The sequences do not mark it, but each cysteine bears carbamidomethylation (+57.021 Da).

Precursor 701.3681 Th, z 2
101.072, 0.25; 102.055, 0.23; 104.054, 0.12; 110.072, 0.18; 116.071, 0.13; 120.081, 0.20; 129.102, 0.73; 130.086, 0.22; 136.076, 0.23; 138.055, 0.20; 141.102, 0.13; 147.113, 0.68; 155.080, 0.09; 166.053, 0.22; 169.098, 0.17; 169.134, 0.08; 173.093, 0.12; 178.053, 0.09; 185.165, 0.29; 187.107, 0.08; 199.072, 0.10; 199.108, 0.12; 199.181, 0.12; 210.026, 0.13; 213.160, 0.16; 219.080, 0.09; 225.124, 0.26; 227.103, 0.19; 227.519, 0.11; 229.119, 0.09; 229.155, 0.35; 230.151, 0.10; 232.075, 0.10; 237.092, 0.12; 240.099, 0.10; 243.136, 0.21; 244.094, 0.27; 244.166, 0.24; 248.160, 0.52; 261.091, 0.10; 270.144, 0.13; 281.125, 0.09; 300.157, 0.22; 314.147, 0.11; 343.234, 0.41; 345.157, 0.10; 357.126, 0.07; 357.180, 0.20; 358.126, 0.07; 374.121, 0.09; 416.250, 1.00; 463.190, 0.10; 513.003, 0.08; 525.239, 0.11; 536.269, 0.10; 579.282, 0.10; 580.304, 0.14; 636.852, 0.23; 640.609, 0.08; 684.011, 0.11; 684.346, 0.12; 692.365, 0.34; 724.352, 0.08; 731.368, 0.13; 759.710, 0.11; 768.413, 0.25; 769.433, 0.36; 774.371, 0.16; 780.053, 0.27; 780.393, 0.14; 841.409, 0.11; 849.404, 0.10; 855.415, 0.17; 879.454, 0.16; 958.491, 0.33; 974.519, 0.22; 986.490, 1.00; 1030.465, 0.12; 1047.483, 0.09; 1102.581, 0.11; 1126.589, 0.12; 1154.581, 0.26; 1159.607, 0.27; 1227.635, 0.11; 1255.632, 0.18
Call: [Acetyl]-SLGGASERSVPATK
ID confidence: almost certain
Mods: acetylation on the N-terminus | Molecular formula: C58H100N18O22 | Precursor mass error: -3.1 ppm | Intensity explained: 46% | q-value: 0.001 | Protein match: Copine-9 (CPNE9, Q8IYJ1) | Observed mass: 1400.722 Da | Order not fixed by the main ion series: S6-V10, P11-A12
Fragment matches: {"102.055": "a1", "129.102": "y1-H2O", "130.086": "y1-NH3", "147.113": "y1", "225.124": "b2-H2O", "230.151": "y2-H2O", "243.136": "b2", "248.160": "y2", "270.144": "int PAT", "300.157": "b3", "357.180": "b4", "416.250": "y4", "580.304": "y12++", "636.852": "y13++", "692.365": "precursor-H2O++", "958.491": "a10", "974.519": "y9", "986.490": "b10", "1102.581": "y11", "1126.589": "a12", "1154.581": "b12", "1159.607": "y12", "1227.635": "a13", "1255.632": "b13"}

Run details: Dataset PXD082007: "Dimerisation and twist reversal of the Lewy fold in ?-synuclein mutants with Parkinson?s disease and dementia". Sample organism: Homo sapiens. Sarkosyl-insoluble pellets dissolved in hexafluoroisopropanol, dried, reduced/alkylated in urea, digested with Lys-C then trypsin, desalted on C18/Poros R3 stage tips; label-free LC-MS/MS on Q Exactive Plus Orbitrap. Experimental condition: material: brain; extract: sarkosyl-insoluble fraction; method: label-free LC-MS/MS, Q Exactive Plus. Peptides were produced with trypsin as the protease. Spectra were acquired by HCD fragmentation.